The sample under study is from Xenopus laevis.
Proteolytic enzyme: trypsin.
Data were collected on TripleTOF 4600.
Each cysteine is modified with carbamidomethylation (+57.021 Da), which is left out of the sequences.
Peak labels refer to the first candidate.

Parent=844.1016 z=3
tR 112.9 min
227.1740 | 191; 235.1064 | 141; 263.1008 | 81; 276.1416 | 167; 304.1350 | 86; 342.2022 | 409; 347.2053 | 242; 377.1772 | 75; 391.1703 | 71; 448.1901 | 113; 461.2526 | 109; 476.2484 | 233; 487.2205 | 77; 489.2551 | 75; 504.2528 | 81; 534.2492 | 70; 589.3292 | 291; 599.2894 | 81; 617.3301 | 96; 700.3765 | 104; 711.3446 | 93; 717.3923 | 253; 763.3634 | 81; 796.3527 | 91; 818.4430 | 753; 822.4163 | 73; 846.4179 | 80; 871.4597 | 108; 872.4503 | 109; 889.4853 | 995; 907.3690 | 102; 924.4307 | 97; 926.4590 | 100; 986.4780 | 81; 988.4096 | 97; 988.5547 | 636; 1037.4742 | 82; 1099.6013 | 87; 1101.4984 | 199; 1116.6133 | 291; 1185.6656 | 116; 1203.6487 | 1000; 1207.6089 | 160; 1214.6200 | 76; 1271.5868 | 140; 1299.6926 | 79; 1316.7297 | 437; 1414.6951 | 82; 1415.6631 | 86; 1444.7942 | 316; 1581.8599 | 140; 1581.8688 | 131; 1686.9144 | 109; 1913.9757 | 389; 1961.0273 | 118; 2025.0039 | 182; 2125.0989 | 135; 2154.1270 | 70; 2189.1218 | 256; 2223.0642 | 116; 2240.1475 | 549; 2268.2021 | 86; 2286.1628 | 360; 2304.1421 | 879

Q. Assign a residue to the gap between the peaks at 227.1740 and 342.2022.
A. The two peaks differ by 115.0282; this matches aspartate (D), residue mass 115.0269.

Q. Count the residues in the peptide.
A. Residues: 22.

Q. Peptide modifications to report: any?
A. Yes, record oxidation on M7.

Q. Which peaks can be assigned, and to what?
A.
227.1740: b(2)
342.2022: b(3)
347.2053: y(3)
448.1901: internal DFQG
476.2484: y(4)
504.2528: internal IDFQ
589.3292: y(5)
599.2894: b(10)-NH3 2+
617.3301: b(5)
700.3765: y(6)-NH3
717.3923: y(6)
763.3634: b(13)-NH3 2+
818.4430: y(7)
871.4597: y(8)-H2O
872.4503: y(8)-NH3
889.4853: y(8)
988.5547: y(9)
1099.6013: y(10)-NH3
1116.6133: y(10)
1203.6487: y(11)
1299.6926: y(12)-NH3
1316.7297: y(12)
1414.6951: b(12)
1444.7942: y(13)
1581.8599: y(14)
1913.9757: y(17)
2025.0039: y(18)-NH3
2125.0989: y(19)-CH4SO
2189.1218: y(19)
2286.1628: y(20)-H2O
2304.1421: y(20)

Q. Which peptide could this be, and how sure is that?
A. IIDFQGM[Oxidation]QHQISQVATQLEATR - 0.99

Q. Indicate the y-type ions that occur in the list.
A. y3, y4, y5, y6, y7, y8, y9, y10, y11, y12, y13, y14, y17, y19 and y20.

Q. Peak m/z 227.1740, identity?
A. The signal at m/z 227.1740 corresponds to b(2), namely the first 2 residues (II), charge 1+.